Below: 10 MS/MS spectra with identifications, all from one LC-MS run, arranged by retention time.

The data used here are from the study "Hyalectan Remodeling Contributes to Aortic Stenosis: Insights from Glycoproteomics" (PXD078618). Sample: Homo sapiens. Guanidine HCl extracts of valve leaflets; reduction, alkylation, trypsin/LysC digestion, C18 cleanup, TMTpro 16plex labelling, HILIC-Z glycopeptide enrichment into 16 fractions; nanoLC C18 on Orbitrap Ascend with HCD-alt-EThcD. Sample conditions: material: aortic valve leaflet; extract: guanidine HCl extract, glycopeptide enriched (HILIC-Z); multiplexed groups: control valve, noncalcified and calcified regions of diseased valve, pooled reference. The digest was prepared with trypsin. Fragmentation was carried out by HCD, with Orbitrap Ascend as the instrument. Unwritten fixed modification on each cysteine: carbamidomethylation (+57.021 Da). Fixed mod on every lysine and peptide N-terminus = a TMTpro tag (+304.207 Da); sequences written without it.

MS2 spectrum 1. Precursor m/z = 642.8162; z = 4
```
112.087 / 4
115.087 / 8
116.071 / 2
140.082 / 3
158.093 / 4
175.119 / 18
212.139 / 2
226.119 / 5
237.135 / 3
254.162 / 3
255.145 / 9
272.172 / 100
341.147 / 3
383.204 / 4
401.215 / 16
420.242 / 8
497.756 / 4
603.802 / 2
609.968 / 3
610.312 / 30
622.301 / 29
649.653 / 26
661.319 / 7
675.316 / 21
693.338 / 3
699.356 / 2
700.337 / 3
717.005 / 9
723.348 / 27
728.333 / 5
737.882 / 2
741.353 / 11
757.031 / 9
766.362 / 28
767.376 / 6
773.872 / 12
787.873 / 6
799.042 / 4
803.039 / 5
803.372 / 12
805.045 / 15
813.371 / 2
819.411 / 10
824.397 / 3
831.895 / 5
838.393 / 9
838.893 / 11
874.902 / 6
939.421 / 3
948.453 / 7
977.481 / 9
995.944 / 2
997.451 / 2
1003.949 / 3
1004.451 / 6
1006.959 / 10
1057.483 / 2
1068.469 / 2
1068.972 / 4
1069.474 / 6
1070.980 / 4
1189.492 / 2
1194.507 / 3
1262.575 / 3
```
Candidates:
1) DSDAGREGQEPQPRPQDEPR	99%
Modified residues: only the fixed ones; Share of listed intensity explained: 66%; Source protein: Growth/differentiation factor 6 (GDF6, Q6KF10)
Peak assignments: 175.119 [y1 +R]; 272.172 [y2 +P]; 401.215 [y3 +E]; 741.353 [y6 +PQD]; 497.756 [y8++ +PR]; 610.312 [y10++ +PQ]; 767.376 [y13++ +GQE]; 831.895 [y14++ +E]; 649.653 [y17+++ +AGR]; 717.005 [y19+++ +SD]; 420.242 [b1 +D]; 622.301 [b3 +SD]; 693.338 [b4 +A]; 675.316 [b10++]; 787.873 [b12++ +PQ]; 609.968 [b14+++ +PR]; 723.348 [b17+++ +PQD]; 766.362 [b18+++ +E]; 158.093 [y1-NH3]; 254.162 [y2-H2O]; 255.145 [y2-NH3]; 383.204 [y3-H2O]; 977.481 [y8-NH3]; 226.119 [int PQ]; 341.147 [int PQD]; 112.087 [immonium R-NH3]

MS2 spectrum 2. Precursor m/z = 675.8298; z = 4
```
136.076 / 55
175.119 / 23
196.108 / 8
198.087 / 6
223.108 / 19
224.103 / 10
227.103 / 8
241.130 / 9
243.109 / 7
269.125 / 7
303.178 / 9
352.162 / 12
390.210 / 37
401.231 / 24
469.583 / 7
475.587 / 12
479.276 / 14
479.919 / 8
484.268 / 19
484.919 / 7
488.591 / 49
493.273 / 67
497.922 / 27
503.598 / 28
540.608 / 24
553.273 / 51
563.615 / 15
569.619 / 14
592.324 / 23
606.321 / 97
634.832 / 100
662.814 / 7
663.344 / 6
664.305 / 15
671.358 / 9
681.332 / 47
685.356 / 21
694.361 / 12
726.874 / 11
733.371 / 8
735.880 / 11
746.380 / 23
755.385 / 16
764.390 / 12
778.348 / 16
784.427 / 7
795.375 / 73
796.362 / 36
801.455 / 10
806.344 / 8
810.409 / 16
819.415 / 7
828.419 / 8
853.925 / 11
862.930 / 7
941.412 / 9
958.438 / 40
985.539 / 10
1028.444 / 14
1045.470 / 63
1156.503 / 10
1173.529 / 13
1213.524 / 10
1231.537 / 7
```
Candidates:
1) RPGGEPSPEGTTGQSYNQYSQR	99%
Modified residues: only the fixed ones; Share of listed intensity explained: 68%; Source protein: Fibronectin (FN1, P02751)
Peak assignments: 175.119 [y1 +R]; 303.178 [y2 +Q]; 390.210 [y3 +S]; 553.273 [y4 +Y]; 681.332 [y5 +Q]; 795.375 [y6 +N]; 958.438 [y7 +Y]; 1045.470 [y8 +S]; 1173.529 [y9 +Q]; 801.455 [b5]; 401.231 [b5++]; 985.539 [b7 +PS]; 493.273 [b7++]; 606.321 [b9++ +PE]; 634.832 [b10++ +G]; 685.356 [b11++ +T]; 735.880 [b12++ +T]; 764.390 [b13++ +G]; 828.419 [b14++ +Q]; 664.305 [y5-NH3]; 778.348 [y6-NH3]; 941.412 [y7-NH3]; 1028.444 [y8-NH3]; 1156.503 [y9-NH3]; 1213.524 [y10-NH3]; 784.427 [b5-NH3]; 484.268 [b7-H2O++]; 726.874 [b12-H2O++]; 755.385 [b13-H2O++]; 819.415 [b14-H2O++]; 862.930 [b15-H2O++]; 227.103 [int EP]; 243.109 [int NQ]; 136.076 [immonium Y]

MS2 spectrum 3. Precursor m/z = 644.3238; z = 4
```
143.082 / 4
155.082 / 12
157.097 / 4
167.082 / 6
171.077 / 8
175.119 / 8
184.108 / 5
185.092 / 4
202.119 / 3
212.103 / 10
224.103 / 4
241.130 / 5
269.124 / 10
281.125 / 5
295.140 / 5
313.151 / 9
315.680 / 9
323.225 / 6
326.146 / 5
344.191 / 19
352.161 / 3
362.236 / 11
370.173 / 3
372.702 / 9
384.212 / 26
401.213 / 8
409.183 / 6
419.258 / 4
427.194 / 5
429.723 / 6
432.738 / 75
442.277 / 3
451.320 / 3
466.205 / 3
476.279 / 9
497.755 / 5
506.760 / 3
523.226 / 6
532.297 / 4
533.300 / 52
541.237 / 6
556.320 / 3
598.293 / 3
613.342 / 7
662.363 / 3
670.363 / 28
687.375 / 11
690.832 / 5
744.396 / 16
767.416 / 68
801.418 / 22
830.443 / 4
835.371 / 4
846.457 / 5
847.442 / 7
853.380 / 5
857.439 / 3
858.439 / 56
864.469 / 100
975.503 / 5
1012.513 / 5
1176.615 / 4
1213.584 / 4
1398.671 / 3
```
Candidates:
1) GGGGPGGGGPGGGSAGGPSQPPGGGGPGIR	99%
Modified residues: only the fixed ones; Share of listed intensity explained: 79%; Source protein: Far upstream element-binding protein 2 (KHSRP, Q92945)
Peak assignments: 175.119 [y1 +R]; 442.277 [y4 +PGI]; 556.320 [y6 +GG]; 613.342 [y7 +G]; 670.363 [y8 +G]; 767.416 [y9 +P]; 384.212 [y9++]; 864.469 [y10 +P]; 432.738 [y10++]; 1176.615 [y13 +PSQ]; 362.236 [b1 +G]; 419.258 [b2 +G]; 476.279 [b3 +G]; 533.300 [b4 +G]; 687.375 [b6 +PG]; 744.396 [b7 +G]; 801.418 [b8 +G]; 858.439 [b9 +G]; 1012.513 [b11 +PG]; 1213.584 [b14 +GGS]; 1398.671 [b17 +AGG]; 847.442 [y10-NH3]; 975.503 [y11-NH3]; 830.443 [a9]; 155.082 [int GP]; 157.097 [int PS-CO]; 167.082 [int PS-H2O]; 185.092 [int PS]; 212.103 [int GGP]; 269.124 [int GGGP]; 295.140 [int PSQ-H2O]; 313.151 [int PSQ]; 326.146 [int PGGGG]; 370.173 [int GPSQ]; 427.194 [int PGGGSA]

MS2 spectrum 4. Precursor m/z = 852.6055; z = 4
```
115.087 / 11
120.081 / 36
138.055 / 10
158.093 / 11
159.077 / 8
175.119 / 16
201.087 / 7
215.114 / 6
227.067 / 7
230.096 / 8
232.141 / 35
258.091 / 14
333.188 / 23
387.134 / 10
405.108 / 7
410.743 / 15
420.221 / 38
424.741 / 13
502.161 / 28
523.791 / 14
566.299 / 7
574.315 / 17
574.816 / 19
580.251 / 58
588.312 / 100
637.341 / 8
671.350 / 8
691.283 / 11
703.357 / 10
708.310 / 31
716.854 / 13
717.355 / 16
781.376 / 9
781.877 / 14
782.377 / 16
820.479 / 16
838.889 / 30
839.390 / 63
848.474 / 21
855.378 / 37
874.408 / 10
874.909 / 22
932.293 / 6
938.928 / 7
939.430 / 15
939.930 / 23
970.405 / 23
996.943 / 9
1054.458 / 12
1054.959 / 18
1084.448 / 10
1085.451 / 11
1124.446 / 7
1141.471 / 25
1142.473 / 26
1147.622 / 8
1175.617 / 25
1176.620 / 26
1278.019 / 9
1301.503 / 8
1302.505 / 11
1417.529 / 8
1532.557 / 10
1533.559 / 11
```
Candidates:
1) RQCVPTEPCEDAEDDCGNDFQCSTGR	99%
Modified residues: only the fixed ones; Share of listed intensity explained: 76%; Source protein: Complement component C9 (C9, P02748)
Peak assignments: 175.119 [y1 +R]; 232.141 [y2 +G]; 333.188 [y3 +T]; 420.221 [y4 +S]; 580.251 [y5 +C]; 708.310 [y6 +Q]; 855.378 [y7 +F]; 970.405 [y8 +D]; 1084.448 [y9 +N]; 1141.471 [y10 +G]; 1301.503 [y11 +C]; 848.474 [b4]; 424.741 [b4++]; 523.791 [b6++ +PT]; 1175.617 [b7 +E]; 588.312 [b7++]; 716.854 [b9++ +PC]; 781.376 [b10++ +E]; 838.889 [b11++ +D]; 874.408 [b12++ +A]; 938.928 [b13++ +E]; 158.093 [y1-NH3]; 215.114 [y2-NH3]; 691.283 [y6-NH3]; 1124.446 [y10-NH3]; 820.479 [a4]; 1147.622 [a7]; 159.077 [int TG]; 201.087 [int AE]; 230.096 [int PC-CO]; 258.091 [int PC]; 387.134 [int EPC]; 405.108 [int CED]; 502.161 [int PCED]; 120.081 [immonium F]; 717.355 [b9++ M+1]; 781.877 [b10++ M+1]; 782.377 [b10++ M+2]; 939.430 [b13++ M+1]; 939.930 [b13++ M+2]; 1085.451 [y9 M+1]; 1142.473 [y10 M+1]; 1176.620 [b7 M+1]; 1302.505 [y11 M+1]

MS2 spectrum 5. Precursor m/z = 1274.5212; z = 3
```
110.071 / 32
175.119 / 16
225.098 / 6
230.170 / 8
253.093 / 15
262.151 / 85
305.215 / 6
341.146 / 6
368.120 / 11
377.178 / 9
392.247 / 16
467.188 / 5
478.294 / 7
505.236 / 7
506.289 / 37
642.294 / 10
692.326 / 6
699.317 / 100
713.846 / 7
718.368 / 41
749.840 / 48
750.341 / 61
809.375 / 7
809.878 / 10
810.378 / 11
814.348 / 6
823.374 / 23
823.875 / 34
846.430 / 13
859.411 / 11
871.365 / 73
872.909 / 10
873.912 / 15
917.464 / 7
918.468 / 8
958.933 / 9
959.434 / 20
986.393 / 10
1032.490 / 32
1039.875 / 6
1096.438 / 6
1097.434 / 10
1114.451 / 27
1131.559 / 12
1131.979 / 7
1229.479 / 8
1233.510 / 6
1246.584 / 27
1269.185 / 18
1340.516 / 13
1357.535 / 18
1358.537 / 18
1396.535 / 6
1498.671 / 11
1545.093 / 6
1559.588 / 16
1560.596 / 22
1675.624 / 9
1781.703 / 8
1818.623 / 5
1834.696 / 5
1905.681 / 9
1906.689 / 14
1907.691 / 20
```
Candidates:
1) SNPDQADVDHDFVGDACDSDQDQDGDGHQDSR	99%
Modified residues: only the fixed ones; Share of listed intensity explained: 88%; Source protein: Cartilage oligomeric matrix protein (COMP, P49747)
Peak assignments: 175.119 [y1 +R]; 262.151 [y2 +S]; 377.178 [y3 +D]; 505.236 [y4 +Q]; 642.294 [y5 +H]; 699.317 [y6 +G]; 814.348 [y7 +D]; 871.365 [y8 +G]; 986.393 [y9 +D]; 1114.451 [y10 +Q]; 1229.479 [y11 +D]; 1357.535 [y12 +Q]; 1559.588 [y14 +SD]; 1905.681 [y17 +ACD]; 392.247 [b1 +S]; 506.289 [b2 +N]; 718.368 [b4 +PD]; 846.430 [b5 +Q]; 917.464 [b6 +A]; 1032.490 [b7 +D]; 1131.559 [b8 +V]; 1246.584 [b9 +D]; 692.326 [b10++ +H]; 1498.671 [b11 +D]; 749.840 [b11++]; 823.374 [b12++ +F]; 872.909 [b13++ +V]; 958.933 [b15++ +GD]; 1131.979 [b18++ +ACD]; 1096.438 [y10-H2O]; 1097.434 [y10-NH3]; 1340.516 [y12-NH3]; 478.294 [a2]; 225.098 [int DH-CO]; 253.093 [int DH]; 341.146 [int PDQ]; 368.120 [int DHD]; 467.188 [int DVDH]; 110.071 [immonium H]; 305.215 [intact tag]; 750.341 [b11++ M+1]; 823.875 [b12++ M+1]; 918.468 [b6 M+1]; 959.434 [b15++ M+1]; 1358.537 [y12 M+1]; 1560.596 [y14 M+1]; 1906.689 [y17 M+1]; 1907.691 [y17 M+2]

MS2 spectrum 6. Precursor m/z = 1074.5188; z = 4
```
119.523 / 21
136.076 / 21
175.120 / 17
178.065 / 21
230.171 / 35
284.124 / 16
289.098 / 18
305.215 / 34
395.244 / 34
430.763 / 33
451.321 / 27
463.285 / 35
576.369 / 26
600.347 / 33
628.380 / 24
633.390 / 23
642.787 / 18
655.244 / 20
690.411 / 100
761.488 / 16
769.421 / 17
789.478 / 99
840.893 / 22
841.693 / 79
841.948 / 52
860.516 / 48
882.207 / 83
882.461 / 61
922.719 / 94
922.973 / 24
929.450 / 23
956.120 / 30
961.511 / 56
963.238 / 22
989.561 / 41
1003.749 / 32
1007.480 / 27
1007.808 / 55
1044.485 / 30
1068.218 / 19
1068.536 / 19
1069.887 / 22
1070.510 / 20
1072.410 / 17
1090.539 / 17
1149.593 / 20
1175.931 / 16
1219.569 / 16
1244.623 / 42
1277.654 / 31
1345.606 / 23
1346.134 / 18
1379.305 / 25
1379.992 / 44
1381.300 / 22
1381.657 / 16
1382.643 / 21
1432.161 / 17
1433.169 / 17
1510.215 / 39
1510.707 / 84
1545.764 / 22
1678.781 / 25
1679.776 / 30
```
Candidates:
1) GTLGGVAECQPGTGQCFCKPHVCGQACASCK	90%
Modified residues: only the fixed ones; Share of listed intensity explained: 29%; Source protein: Laminin subunit alpha-5 (LAMA5, O15230)
Peak assignments: 451.321 [y1 +K]; 769.421 [y4 +ASC]; 929.450 [y5 +C]; 1345.606 [y9]; 1678.781 [y12 +PHV]; 463.285 [b2 +GT]; 576.369 [b3 +L]; 633.390 [b4 +G]; 690.411 [b5 +G]; 789.478 [b6 +V]; 860.516 [b7 +A]; 989.561 [b8 +E]; 1149.593 [b9 +C]; 1277.654 [b10 +Q]; 761.488 [a6]; 305.215 [intact tag]; 1679.776 [y12 M+1]

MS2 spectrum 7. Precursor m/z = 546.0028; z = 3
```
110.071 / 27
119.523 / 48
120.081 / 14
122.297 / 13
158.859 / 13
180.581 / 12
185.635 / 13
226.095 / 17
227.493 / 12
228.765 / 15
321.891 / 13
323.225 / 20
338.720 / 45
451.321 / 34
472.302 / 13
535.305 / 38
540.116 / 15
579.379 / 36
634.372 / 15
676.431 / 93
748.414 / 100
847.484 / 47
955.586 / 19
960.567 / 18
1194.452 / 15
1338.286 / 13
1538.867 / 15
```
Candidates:
1) TEVNVLPGAK	99%
Modified residues: only the fixed ones; Share of listed intensity explained: 58%; Source protein: Inter-alpha-trypsin inhibitor heavy chain H2 (ITIH2, P19823)
Peak assignments: 451.321 [y1 +K]; 579.379 [y3 +GA]; 676.431 [y4 +P]; 338.720 [y4++]; 535.305 [b2 +TE]; 634.372 [b3 +V]; 748.414 [b4 +N]; 847.484 [b5 +V]; 960.567 [b6 +L]

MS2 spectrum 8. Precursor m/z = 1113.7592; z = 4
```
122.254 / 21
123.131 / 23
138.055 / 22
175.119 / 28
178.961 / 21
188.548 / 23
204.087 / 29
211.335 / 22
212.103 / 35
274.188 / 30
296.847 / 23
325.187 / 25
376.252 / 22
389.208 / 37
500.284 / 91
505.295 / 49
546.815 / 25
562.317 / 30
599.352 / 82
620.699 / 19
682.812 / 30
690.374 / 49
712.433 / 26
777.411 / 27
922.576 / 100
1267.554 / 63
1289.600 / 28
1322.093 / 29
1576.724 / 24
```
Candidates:
1) AEGQSCESNPNLGYPCNHVM(ox)LSCCEGEEPLIVPEVR	90%
Modified residues: oxidation on M20; Share of listed intensity explained: 64%; Source protein: Fibulin-2 (FBLN2, P98095)
Peak assignments: 175.119 [y1 +R]; 274.188 [y2 +V]; 500.284 [y4 +PE]; 599.352 [y5 +V]; 712.433 [y6 +I]; 922.576 [y8 +PL]; 376.252 [b1 +A]; 505.295 [b2 +E]; 562.317 [b3 +G]; 690.374 [b4 +Q]; 777.411 [b5 +S]; 1267.554 [b9]; 212.103 [int NP]; 325.187 [int PNL]

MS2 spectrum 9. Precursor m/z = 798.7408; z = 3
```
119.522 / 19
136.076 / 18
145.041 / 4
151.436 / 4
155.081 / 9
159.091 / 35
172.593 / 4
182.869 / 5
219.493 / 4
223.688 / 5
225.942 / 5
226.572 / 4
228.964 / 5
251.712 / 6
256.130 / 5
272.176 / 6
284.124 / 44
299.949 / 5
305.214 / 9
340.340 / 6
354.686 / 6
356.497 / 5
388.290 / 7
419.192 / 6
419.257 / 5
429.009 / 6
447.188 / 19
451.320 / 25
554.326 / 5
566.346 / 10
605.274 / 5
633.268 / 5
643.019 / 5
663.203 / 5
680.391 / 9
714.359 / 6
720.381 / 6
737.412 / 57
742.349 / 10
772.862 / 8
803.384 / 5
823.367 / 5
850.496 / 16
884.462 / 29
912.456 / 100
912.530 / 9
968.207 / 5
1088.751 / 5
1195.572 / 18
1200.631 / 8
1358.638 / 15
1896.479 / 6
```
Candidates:
1) NYCGLPGEYWLGNDK	99%
Modified residues: only the fixed ones; Share of listed intensity explained: 71%; Source protein: Fibrinogen beta chain (FGB, P02675)
Peak assignments: 451.320 [y1 +K]; 566.346 [y2 +D]; 680.391 [y3 +N]; 737.412 [y4 +G]; 850.496 [y5 +L]; 419.257 [b1 +N]; 742.349 [b3 +YC]; 912.456 [b5 +GL]; 1195.572 [b8 +PGE]; 1358.638 [b9 +Y]; 720.381 [y4-NH3]; 554.326 [a2]; 714.359 [a3]; 884.462 [a5]; 155.081 [int PG]; 284.124 [int PGE]; 447.188 [int PGEY]; 633.268 [int PGEYW]; 136.076 [immonium Y]; 159.091 [immonium W]; 305.214 [intact tag]

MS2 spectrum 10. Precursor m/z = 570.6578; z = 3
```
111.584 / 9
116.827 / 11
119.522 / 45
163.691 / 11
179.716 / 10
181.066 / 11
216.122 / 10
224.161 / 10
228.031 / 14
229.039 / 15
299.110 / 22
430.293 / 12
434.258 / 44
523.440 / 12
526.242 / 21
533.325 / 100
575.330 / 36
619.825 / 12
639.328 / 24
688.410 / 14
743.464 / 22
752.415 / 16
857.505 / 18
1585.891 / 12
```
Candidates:
1) EVPLNTIIFM(ox)GR	99%
Modified residues: oxidation on M10; Share of listed intensity explained: 58%; Source protein: Antithrombin-III (SERPINC1, P01008)
Peak assignments: 526.242 [y4]; 639.328 [y5 +I]; 752.415 [y6 +I]; 434.258 [b1 +E]; 533.325 [b2 +V]; 743.464 [b4 +PL]; 857.505 [b5 +N]; 575.330 [y5-CH4SO]; 688.410 [y6-CH4SO]